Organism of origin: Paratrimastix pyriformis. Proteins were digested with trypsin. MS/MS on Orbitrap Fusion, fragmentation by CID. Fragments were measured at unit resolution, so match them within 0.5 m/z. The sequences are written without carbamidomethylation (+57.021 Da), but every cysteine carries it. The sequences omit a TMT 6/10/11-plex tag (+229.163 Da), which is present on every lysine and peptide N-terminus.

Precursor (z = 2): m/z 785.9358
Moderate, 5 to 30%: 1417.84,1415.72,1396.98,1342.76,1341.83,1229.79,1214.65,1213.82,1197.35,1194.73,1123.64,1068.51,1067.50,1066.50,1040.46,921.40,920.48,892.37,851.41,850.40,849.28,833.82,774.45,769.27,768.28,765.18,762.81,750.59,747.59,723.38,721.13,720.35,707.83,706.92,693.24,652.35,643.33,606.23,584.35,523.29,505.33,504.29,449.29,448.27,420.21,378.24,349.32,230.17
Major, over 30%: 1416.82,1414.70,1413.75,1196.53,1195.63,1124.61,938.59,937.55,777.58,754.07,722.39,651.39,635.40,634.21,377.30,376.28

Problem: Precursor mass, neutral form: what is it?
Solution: 1569.857 Da, i.e. (m/z − 1.00728) × 2.

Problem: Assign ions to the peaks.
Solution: a1+ = 349.32, y1+ = 376.28, b1+ = 377.30, b1+ iso1 = 378.24, a2+ = 420.21, b2+ = 448.27, y2+ = 504.29, b3+ = 505.33, b4+ = 634.21, y3+ = 651.39, y4+ = 722.39, y4+ iso1 = 723.38, b6+ = 849.28, y5+ = 850.40, y5+ iso1 = 851.41, a7+ = 892.37, b7+ = 920.48, b7+ iso1 = 921.40, y6+ = 937.55, y7+ = 1066.50, b8+ = 1067.50, y8+ = 1123.64, y9+ = 1194.73, b9+ = 1195.63, b9+ iso1 = 1196.53

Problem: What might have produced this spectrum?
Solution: FAGESQAFQK
Confidence in the match: 0.99
Other possibilities: n/a